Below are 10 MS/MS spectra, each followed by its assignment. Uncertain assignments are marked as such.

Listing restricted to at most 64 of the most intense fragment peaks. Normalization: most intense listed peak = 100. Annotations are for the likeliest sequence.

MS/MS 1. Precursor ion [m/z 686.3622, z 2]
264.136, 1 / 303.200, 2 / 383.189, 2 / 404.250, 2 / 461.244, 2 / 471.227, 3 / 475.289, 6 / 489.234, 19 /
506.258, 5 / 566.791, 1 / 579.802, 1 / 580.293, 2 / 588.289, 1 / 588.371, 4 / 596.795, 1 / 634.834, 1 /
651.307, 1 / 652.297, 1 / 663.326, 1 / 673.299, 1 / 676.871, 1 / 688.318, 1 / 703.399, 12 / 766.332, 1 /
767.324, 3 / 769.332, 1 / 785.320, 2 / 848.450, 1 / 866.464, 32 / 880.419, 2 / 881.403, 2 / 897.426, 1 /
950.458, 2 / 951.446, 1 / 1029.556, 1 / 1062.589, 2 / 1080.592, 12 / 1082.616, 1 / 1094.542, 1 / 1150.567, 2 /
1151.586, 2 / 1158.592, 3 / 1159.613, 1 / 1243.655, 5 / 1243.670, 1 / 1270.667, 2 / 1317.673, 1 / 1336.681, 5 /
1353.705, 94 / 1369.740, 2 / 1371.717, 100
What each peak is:
1371.717,precursor
866.464,y8
489.234,b3-NH3
703.399,y7
1080.592,y9
475.289,y5
1243.655,y10
506.258,b3
588.371,y6
767.324,b5-NH3
880.419,b6-NH3
303.200,y3
404.250,y4
1150.567,b9-H2O
1062.589,y9-H2O
950.458,b7-H2O
264.136,a2
951.446,b7-NH3
652.297,b4-NH3
766.332,b5-H2O
848.450,y8-H2O
897.426,b6
651.307,b4-H2O
Putative peptide: QYK(+86.04)YDLATVGK (90%)
Calculated monoisotopic mass: 1370.7082 Da; Protein's organism: Mus musculus; Residues the ladder does not order: V9-K11

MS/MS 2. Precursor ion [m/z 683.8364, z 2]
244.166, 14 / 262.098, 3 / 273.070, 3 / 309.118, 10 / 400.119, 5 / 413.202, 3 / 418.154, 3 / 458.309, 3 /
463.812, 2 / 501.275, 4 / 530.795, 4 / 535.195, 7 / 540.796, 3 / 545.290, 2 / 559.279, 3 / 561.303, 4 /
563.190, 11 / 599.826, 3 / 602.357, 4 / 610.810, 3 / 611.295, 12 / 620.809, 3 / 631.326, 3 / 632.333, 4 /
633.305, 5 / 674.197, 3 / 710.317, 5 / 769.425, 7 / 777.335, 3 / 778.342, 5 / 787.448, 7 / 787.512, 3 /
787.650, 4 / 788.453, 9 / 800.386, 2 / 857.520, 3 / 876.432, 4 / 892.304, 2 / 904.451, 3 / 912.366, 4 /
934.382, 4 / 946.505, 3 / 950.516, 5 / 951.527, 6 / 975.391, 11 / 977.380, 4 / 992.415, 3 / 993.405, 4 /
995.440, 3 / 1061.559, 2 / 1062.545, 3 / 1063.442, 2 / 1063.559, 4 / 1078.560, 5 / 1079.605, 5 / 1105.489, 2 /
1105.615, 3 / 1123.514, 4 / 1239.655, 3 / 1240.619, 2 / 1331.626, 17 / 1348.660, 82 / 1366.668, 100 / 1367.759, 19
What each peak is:
1366.668,precursor
244.166,y2
611.295,y9-NH3++
563.190,b4-NH3
787.448,y6
951.527,y7 isotope
950.516,y7
1078.560,y8
1123.514,b8
993.405,b7-NH3
530.795,y8-H2O++
777.335,b5-NH3
610.810,y9-H2O++
992.415,b7-H2O
1061.559,y8-NH3
1105.489,b8-H2O
Putative peptide: QC(+57.02)QYK(+86.04)DTLPK (35%)

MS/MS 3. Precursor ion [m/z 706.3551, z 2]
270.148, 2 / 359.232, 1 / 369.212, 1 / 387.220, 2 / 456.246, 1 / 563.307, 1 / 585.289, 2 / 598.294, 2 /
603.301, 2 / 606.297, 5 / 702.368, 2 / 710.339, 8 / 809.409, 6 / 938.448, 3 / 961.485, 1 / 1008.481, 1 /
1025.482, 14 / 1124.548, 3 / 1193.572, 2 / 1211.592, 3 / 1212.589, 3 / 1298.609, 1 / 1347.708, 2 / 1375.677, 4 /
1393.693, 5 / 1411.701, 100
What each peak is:
1411.701,precursor
1025.482,y8
710.339,y5
809.409,y6
606.297,y10++
1212.589,y10 isotope
938.448,y7
1124.548,y9
1211.592,y10
1193.572,y10-H2O
702.368,b7
270.148,b3-H2O
387.220,b4
603.301,b6
585.289,b6-H2O
369.212,b4-H2O
1298.609,y11
359.232,a4
456.246,b5-H2O
563.307,y4
961.485,y8-CH4SO
Putative peptide: ISSVSEVM(+15.99)K(+86.04)DSK (90%)
Calculated monoisotopic mass: 1410.6912 Da; Protein's organism: Mus musculus; Residues the ladder does not order: K9-K12

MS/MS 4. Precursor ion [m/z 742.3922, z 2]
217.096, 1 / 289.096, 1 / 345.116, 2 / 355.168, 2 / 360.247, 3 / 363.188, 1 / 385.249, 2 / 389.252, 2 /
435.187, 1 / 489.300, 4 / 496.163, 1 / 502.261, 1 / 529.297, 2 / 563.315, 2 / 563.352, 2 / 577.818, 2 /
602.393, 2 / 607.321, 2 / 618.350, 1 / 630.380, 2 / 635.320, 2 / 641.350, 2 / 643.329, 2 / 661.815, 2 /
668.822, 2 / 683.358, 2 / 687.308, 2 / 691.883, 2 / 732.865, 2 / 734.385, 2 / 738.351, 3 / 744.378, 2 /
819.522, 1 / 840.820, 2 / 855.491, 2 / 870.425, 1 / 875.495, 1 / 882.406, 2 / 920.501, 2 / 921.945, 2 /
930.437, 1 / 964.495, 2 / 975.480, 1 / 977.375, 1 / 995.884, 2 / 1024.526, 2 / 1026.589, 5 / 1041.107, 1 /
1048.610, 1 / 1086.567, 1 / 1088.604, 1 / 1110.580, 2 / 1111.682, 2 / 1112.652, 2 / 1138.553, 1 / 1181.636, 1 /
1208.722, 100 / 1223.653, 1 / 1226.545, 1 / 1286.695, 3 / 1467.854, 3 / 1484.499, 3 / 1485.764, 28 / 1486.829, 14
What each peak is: nothing assigned
Putative peptide: no peptide assigned

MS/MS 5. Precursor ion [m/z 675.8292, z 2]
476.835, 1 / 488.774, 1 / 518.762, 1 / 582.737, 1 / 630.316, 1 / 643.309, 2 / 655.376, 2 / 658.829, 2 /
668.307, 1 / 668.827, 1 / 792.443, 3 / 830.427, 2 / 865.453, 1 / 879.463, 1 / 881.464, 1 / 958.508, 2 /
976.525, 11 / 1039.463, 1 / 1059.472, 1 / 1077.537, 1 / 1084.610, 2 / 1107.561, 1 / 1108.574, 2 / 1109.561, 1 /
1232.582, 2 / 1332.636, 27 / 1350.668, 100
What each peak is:
976.525,y7
792.443,y5
655.376,y4
958.508,y7-H2O
1107.561,y8
879.463,y6
1039.463,b8-H2O
488.774,y7++
Putative peptide: ENMPSHFK(+86.04)FK (40%)

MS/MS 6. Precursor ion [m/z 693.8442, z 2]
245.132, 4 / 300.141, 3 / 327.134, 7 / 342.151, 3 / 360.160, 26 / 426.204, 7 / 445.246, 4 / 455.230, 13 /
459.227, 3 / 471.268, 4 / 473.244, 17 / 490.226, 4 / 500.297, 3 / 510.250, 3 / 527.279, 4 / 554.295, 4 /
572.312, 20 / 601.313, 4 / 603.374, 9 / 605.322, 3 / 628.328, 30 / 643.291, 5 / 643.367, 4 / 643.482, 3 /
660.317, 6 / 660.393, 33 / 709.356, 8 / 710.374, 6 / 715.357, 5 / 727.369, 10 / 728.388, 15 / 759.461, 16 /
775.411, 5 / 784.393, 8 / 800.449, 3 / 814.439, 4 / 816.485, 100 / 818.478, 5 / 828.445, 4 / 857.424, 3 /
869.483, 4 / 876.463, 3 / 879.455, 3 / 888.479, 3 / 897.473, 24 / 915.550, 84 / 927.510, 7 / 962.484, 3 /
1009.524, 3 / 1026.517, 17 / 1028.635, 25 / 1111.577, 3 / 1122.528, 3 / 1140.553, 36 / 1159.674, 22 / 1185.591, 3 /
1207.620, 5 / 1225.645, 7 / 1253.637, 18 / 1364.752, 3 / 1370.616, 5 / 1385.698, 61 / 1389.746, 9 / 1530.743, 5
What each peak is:
1140.553,b9
897.473,b7
1253.637,b10
1026.517,b8
727.369,b5
784.393,b6
709.356,b5-H2O
327.134,b2
1225.645,a10
426.204,b3
660.317,y6
643.291,y6-NH3
869.483,a7
1122.528,b9-H2O
857.424,y7-NH3
879.455,b7-H2O
Putative peptide: YYVSK(+86.04)GLENID (90%)
Calculated monoisotopic mass: 1385.6715 Da; Protein's organism: Mus musculus; Residues the ladder does not order: S4-K5

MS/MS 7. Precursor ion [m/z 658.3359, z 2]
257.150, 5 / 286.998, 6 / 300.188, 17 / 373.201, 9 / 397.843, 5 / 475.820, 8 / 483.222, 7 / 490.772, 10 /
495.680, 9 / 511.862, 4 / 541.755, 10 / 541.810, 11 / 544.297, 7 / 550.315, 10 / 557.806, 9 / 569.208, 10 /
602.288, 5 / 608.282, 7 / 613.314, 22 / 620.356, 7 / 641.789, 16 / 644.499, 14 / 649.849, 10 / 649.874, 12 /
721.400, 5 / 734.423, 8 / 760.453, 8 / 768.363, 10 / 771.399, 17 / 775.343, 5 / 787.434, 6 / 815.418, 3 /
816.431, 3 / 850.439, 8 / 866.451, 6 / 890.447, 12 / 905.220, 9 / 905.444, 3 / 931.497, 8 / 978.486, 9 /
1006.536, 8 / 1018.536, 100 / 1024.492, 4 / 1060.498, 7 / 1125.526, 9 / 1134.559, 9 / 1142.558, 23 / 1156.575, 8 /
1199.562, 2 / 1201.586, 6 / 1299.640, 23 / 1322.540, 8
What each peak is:
978.486,b7
483.222,b4-NH3
1060.498,y7
787.434,a6
602.288,y4
816.431,y5
815.418,b6
1199.562,y8-NH3
Putative peptide: VRDEK(+86.04)TYYR (40%)

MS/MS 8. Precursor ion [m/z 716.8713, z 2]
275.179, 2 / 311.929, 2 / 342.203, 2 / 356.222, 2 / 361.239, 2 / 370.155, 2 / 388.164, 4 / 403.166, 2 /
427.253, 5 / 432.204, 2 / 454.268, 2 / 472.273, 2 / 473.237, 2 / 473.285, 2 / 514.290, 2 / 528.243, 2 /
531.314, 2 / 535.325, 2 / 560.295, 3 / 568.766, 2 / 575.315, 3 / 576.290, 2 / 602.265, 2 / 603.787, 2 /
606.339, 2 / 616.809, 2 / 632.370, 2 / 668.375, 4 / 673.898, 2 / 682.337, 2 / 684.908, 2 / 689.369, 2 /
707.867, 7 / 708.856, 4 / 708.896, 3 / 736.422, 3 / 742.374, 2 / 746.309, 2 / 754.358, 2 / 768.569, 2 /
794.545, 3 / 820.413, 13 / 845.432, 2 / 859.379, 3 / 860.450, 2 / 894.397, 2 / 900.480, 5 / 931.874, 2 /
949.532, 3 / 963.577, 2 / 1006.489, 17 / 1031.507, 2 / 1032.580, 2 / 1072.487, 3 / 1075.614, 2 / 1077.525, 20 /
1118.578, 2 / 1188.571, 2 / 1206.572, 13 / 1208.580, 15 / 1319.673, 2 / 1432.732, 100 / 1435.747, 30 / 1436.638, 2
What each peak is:
1432.732,precursor
1077.525,y8
1006.489,y7
820.413,y6
1206.572,y9
707.867,precursor-H2O++
427.253,b4
1072.487,b9
1188.571,y9-H2O
403.166,int(WDT)
603.787,y9++
361.239,y2
356.222,b3
472.273,y3-H2O
1319.673,y10
Putative peptide: ILEAWDTNEK(+86.04)K (75%); else ILEAWDTNEKK(+86.04) (15%)
Localization is not certain.
Protein's organism: Mus musculus

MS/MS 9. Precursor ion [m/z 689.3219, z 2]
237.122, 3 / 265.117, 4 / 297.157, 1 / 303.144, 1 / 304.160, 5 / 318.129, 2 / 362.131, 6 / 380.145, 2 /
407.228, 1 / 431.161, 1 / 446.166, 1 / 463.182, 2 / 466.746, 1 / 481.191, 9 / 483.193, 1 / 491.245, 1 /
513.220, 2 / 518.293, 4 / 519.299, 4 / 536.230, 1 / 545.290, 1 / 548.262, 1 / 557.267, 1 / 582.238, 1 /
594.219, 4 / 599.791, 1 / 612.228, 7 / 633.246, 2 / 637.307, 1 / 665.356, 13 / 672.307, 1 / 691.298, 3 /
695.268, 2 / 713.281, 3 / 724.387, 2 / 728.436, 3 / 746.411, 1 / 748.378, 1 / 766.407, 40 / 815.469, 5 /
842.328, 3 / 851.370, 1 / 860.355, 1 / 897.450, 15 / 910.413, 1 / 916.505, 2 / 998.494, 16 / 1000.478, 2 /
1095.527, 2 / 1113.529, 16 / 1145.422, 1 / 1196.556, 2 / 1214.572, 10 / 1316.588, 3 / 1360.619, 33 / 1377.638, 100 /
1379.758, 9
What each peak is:
1377.638,precursor
766.407,y5
1113.529,y8
998.494,y7
897.450,y6
665.356,y4
1214.572,y9
481.191,b4
612.228,b5
362.131,b3-H2O
304.160,y2
594.219,b5-H2O
265.117,b2
518.293,y3
713.281,b6
842.328,b7-H2O
237.122,a2
380.145,b3
318.129,int(TDT)
463.182,b4-H2O
1095.527,y8-H2O
695.268,b6-H2O
1196.556,y9-H2O
860.355,b7
491.245,y7-NH3++
548.262,y8-H2O++
557.267,y8++
Putative peptide: YTDTMTFK(+86.04)ER (90%)
Calculated monoisotopic mass: 1376.6282 Da; Residues the ladder does not order: E9-R10

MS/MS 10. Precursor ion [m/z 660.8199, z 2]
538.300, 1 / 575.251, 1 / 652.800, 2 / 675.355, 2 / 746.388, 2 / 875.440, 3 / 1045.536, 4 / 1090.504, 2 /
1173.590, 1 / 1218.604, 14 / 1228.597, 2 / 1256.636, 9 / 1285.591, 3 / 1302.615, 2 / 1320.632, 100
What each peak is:
1320.632,precursor
1045.536,y8
875.440,y6
675.355,y4
746.388,y5
1173.590,y9
538.300,y3
575.251,b5
Putative peptide: M(+15.99)QGLEAHK(+72.02)YR (40%)

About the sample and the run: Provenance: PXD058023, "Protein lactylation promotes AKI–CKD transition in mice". Material from Mus musculus was analysed. The protease used was trypsin. Tandem mass spectra were obtained on timsTOF Pro. Note that fragments of known charge are reported as if singly charged.